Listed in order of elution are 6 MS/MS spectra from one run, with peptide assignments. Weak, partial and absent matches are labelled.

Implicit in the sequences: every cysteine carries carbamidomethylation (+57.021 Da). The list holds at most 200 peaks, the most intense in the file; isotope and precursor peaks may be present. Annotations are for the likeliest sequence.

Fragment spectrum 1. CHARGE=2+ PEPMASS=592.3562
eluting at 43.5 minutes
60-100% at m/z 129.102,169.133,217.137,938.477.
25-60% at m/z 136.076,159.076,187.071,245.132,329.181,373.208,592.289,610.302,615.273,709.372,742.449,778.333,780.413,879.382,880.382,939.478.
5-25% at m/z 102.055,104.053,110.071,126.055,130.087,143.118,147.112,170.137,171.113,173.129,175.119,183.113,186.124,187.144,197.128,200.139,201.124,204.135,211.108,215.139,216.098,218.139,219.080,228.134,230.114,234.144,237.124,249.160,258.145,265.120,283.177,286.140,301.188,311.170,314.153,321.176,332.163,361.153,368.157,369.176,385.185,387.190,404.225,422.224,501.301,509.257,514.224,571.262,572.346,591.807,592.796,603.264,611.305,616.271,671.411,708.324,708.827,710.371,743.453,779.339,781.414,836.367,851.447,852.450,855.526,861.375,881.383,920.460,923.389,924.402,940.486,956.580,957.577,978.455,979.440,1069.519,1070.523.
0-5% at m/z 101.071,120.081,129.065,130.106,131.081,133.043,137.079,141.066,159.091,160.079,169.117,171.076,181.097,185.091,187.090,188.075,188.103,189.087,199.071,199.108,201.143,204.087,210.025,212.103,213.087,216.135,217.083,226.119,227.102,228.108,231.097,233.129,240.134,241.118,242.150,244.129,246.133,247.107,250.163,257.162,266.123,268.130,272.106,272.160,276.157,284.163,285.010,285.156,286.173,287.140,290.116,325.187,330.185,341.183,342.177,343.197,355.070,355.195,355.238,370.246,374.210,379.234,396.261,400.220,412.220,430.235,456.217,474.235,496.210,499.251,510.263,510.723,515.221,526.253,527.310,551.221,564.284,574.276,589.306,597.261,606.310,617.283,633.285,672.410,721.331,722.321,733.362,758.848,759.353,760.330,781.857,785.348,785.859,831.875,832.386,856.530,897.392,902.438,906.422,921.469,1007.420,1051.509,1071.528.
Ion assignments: no assignments
Best candidate: no confident match

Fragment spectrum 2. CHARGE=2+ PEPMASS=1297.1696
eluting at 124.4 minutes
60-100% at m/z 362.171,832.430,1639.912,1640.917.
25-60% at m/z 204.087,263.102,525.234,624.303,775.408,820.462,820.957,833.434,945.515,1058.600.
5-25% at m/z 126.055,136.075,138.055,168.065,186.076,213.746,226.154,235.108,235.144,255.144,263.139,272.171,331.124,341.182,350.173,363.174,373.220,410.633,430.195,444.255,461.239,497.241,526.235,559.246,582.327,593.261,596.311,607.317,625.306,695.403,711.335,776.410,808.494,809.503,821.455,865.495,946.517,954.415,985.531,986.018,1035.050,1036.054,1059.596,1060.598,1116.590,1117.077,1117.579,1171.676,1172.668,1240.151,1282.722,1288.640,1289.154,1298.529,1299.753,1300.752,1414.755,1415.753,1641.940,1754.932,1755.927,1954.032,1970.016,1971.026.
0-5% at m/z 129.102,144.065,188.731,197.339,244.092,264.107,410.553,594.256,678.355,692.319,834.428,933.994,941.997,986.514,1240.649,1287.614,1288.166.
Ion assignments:
y4 444.255
y5 +Y 607.317
y6 +A 678.355
y7 +P 775.408
y8 +G 832.430
y9 +L 945.515
y10 +L 1058.600
y11 +L 1171.676
y12 +Q 1299.753
y13 +D 1414.755
y15 +PK 1639.912
y15(2+) 820.462
y16 +D 1754.932
y17(2+) +Q 941.997
y18 +S 1970.016
y18(2+) 985.531
y19(2+) +V 1035.050
y20(2+) +Y 1116.590
b2 +DF 263.102
b3 +V 362.171
b4 +Y 525.234
b5 +V 624.303
b6 +S 711.335
b8 +QD 954.415
y1-18 129.102
y2-18 226.154
y12-17 1282.722
a2 235.108
a4 497.241
a5 596.311
parent-18(2+) 1288.166
parent-17(2+) 1288.640
internal VY-28 235.144
internal QD 244.092
internal VY 263.139
internal SQD 331.124
internal DPK 341.182
internal YVS 350.173
internal VSQD 430.195
internal PKDQL 582.327
Imm-Y 136.075
b2 isotope 264.107
b3 isotope 363.174
b4 isotope 526.235
b5 isotope 625.306
y7 isotope 776.410
y15(2+) isotope 820.957
y15(2+) 2nd isotope 821.455
y8 isotope 833.434
y9 isotope 946.517
y10 isotope 1059.596
y10 2nd isotope 1060.598
y12 isotope 1300.752
y13 isotope 1415.753
y15 isotope 1640.917
y16 isotope 1755.927
y18 isotope 1971.026
Best candidate: DFVYVSQDPKDQLLLGPAYAT[Formyl]PK
Estimated probability: 85%
Alternatives: none of these (confidence 15%)
Chemical formula: C120H181N27O37
Theoretical neutral mass: 2592.3112 Da

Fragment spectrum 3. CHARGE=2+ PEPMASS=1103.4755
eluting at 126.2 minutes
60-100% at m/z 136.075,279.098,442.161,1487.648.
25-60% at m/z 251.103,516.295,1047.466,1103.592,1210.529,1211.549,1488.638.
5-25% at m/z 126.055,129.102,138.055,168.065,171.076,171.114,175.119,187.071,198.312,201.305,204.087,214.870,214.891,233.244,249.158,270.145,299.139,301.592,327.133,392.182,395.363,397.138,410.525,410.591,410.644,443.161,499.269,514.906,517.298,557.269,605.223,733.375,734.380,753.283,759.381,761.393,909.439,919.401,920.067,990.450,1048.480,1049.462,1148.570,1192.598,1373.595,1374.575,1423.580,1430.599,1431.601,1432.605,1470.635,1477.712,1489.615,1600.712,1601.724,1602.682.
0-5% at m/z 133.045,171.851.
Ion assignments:
y1 +R 175.119
y4 +PLM 516.295
y6 +NE 759.381
y7 +C 919.401
y8 +A 990.450
y9 +G 1047.466
y10 +Y 1210.529
y11 +Y 1373.595
y12 +G 1430.599
y13 +G 1487.648
y14 +I 1600.712
b2 +DY 279.098
b3 +Y 442.161
b4 +Y 605.223
y4-17 499.269
a2 251.103
internal IG 171.114
internal YY-28 299.139
internal YY 327.133
Imm-Y 136.075
b3 isotope 443.161
y4 isotope 517.298
y12 isotope 1431.601
y12 2nd isotope 1432.605
y14 isotope 1601.724
Best candidate: DYYYIGGYYGACNEPLMR isolated at M+1
Estimated probability: 99%
Chemical formula: C100H137N23O30S2
Theoretical neutral mass: 2203.9343 Da
From protein: Dipeptidyl peptidase 1 (DPMN_070775, A0A9D4BP76)
Location: 337-354

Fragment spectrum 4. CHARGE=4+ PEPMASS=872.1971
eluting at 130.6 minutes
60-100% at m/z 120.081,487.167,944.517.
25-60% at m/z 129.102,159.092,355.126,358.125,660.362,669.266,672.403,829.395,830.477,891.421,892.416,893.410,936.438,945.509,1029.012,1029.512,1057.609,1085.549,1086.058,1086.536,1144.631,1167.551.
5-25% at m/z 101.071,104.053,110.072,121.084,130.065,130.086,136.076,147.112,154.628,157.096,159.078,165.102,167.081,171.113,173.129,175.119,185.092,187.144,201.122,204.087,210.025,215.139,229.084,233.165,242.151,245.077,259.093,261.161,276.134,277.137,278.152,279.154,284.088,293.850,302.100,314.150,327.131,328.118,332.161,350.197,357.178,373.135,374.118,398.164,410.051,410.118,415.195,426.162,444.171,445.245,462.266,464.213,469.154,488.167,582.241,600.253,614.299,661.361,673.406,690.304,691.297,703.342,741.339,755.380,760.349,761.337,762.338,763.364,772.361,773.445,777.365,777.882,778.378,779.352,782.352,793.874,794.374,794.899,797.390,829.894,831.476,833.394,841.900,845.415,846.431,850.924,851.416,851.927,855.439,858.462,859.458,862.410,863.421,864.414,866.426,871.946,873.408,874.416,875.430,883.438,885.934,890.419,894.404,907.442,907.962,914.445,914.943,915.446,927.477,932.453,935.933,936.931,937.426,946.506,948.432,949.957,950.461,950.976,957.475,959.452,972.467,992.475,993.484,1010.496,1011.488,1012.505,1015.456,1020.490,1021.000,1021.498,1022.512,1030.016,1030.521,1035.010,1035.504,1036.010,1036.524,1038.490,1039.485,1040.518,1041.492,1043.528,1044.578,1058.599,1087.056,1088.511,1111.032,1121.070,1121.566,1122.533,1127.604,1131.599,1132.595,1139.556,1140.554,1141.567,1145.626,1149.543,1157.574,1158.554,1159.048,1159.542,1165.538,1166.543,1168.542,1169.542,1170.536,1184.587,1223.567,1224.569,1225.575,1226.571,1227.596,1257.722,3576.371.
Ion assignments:
y1 +K 147.112
y6 660.362
y8 +PT 858.462
y10 +VS 1044.578
y11 +S 1131.599
b6 763.364
b14(2+) 793.874
b15(2+) +A 829.395
b16(2+) +I 885.934
b17(2+) +G 914.445
b18(2+) +A 949.957
b20(2+) +LG 1035.010
y1-18 129.102
y1-17 130.086
y9-18 927.477
y23-17(2+) 1127.604
parent(4+) 871.946
Imm-Q 101.071
Imm-M 104.053
Imm-H 110.072
Imm-F 120.081
Imm-Y 136.076
Imm-W 159.092
Imm-F isotope 121.084
y6 isotope 661.361
b14(2+) isotope 794.374
b15(2+) isotope 829.894
y8 isotope 859.458
b17(2+) isotope 914.943
b17(2+) 2nd isotope 915.446
b18(2+) isotope 950.461
b20(2+) isotope 1035.504
b20(2+) 2nd isotope 1036.010
y11 isotope 1132.595
Best candidate: RQSPM[Oxidation]FNHLSGVSEAIGALGWVSVSPTPGPYVK isolated at M+1
Estimated probability: 60%
Alternatives: RQSP[Oxidation]MFNHLSGVSEAIGALGWVSVSPTPGPYVK isolated at M+1 (confidence 5%); RQSPMFNH[Oxidation]LSGVSEAIGALGWVSVSPTPGPYVK isolated at M+1 (confidence 5%); none of these (confidence 30%)

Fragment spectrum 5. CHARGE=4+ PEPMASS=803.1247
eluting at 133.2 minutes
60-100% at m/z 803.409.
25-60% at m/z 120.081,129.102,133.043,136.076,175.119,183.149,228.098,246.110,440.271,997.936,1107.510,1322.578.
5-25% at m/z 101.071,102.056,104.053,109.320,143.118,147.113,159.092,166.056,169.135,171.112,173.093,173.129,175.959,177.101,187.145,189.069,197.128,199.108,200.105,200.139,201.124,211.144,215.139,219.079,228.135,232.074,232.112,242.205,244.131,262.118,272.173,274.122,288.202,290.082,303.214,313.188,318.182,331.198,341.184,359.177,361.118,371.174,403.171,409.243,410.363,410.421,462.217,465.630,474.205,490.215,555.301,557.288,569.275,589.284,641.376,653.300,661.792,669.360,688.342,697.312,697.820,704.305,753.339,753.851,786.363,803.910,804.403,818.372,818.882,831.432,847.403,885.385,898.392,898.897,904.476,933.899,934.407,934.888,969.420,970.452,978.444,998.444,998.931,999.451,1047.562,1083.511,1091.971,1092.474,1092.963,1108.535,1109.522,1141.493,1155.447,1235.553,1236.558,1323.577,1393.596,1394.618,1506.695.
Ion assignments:
y1 +R 175.119
y2 +K 303.214
y3 +H 440.271
y4 +D 555.301
y6 +EY 847.403
y7 +M 978.444
y9 +QE 1235.553
y10 +S 1322.578
y10(2+) 661.792
y11 +A 1393.596
y11(2+) 697.312
y12 +L 1506.695
y12(2+) 753.851
y13(2+) +E 818.372
y14(2+) +C 898.392
y15(2+) +A 933.899
y16(2+) +A 969.420
y17(2+) +G 997.936
y19(2+) +GM 1091.971
y20(2+) +V 1141.493
b3 +SGT 246.110
b6 +LPT 557.288
b3-18 228.098
b4-18 341.184
internal GAA 200.105
internal ACE 361.118
internal PLC 371.174
internal LPTP 409.243
internal PTPLC 569.275
Imm-Q 101.071
Imm-E 102.056
Imm-M 104.053
Imm-C(cam) 133.043
Imm-Y 136.076
y11(2+) isotope 697.820
y14(2+) isotope 898.897
y15(2+) isotope 934.407
y17(2+) isotope 998.444
y19(2+) isotope 1092.474
y9 isotope 1236.558
y10 isotope 1323.577
Best candidate: SGTLPTPLCVGMGAACELASQEMEYDHKR isolated at M+1
Estimated probability: 90%
Chemical formula: C133H214N38O46S4
Theoretical neutral mass: 3207.4457 Da
From protein: cysteine desulfurase (DPMN_070462, A0A9D3Z366)
Location: 267-295

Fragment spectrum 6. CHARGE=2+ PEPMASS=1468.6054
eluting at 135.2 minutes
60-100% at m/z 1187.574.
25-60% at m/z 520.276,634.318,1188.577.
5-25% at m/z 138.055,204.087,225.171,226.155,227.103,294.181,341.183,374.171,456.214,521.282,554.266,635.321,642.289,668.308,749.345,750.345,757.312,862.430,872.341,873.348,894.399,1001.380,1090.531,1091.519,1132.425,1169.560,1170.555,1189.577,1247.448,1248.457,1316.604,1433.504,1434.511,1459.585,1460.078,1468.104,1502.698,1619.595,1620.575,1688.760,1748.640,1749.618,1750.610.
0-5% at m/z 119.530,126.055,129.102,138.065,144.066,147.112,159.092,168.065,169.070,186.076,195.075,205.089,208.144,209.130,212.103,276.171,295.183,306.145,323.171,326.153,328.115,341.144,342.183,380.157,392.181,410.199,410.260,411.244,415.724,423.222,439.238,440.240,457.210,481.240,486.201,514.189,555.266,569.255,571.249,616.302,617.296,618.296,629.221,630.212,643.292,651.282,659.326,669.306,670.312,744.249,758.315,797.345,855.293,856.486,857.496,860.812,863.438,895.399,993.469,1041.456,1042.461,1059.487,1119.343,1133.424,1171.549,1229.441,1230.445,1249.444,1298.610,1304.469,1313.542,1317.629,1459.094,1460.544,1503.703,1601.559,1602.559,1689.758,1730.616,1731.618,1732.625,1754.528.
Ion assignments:
y1 +K 147.112
y2 +F 294.181
y3 +E 423.222
y4 +P 520.276
y5 +N 634.318
y6 +D 749.345
y7 +I 862.430
y8 +M 993.469
y9 +P 1090.531
y10 +P 1187.574
y11 +E 1316.604
y12 +W 1502.698
y14 +GE 1688.760
b2 +KP 226.155
b3 +D 341.183
b4 +D 456.214
b5 +W 642.289
b6 +D 757.312
b7 +D 872.341
b8 +E 1001.380
b9 +M 1132.425
b10 +D 1247.448
b11 +G 1304.469
b12 +E 1433.504
b13 +W 1619.595
b14 +E 1748.640
y1-18 129.102
y2-18 276.171
y5-18 616.302
y5-17 617.296
y10-18 1169.560
y10-17 1170.555
y11-18 1298.610
b2-18 208.144
b2-17 209.130
b3-18 323.171
b10-18 1229.441
b14-18 1730.616
b14-17 1731.618
parent-18(2+) 1459.094
parent(2+) 1468.104
internal NP 212.103
internal EP 227.103
internal PPM 326.153
internal PDD 328.115
internal NPE 341.144
internal PMI 342.183
internal PEF 374.171
internal PPMI 439.238
internal PMID 457.210
internal PDDW 514.189
internal PPMID 554.266
internal PMIDN 571.249
internal PDDWD 629.221
internal PPMIDN 668.308
internal PDDWDD 744.249
Imm-W 159.092
y2 isotope 295.183
internal PPMI isotope 440.240
y4 isotope 521.282
internal PPMID isotope 555.266
y5-17 isotope 618.296
y5 isotope 635.321
b5 isotope 643.292
internal PPMIDN isotope 669.306
internal PPMIDN 2nd isotope 670.312
y6 isotope 750.345
b6 isotope 758.315
y7 isotope 863.438
b7 isotope 873.348
b9 isotope 1133.424
y10-17 isotope 1171.549
y10 isotope 1188.577
y10 2nd isotope 1189.577
b10-18 isotope 1230.445
b10 isotope 1248.457
b12 isotope 1434.511
parent-18(2+) isotope 1459.585
parent-18(2+) 2nd isotope 1460.078
y12 isotope 1503.703
y14 isotope 1689.758
b14-17 isotope 1732.625
Best candidate: KPDDWDDEMDGEWEPPMIDNPEFK isolated at M+1
Estimated probability: 99%
Chemical formula: C129H179N29O46S2
Theoretical neutral mass: 2934.2000 Da
From protein: Calreticulin (DPMN_030533, A0A9D4RI67)
Location: 250-273

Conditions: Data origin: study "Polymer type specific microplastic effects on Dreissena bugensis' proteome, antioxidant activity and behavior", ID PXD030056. The biological source of the sample is Dreissena rostriformis bugensis. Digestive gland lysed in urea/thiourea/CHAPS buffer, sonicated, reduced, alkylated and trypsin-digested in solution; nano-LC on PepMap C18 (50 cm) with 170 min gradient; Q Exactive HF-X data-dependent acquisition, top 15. Sample conditions: material: digestive gland. Enzymatic digestion was performed using trypsin. Instrument: Q Exactive HF-X.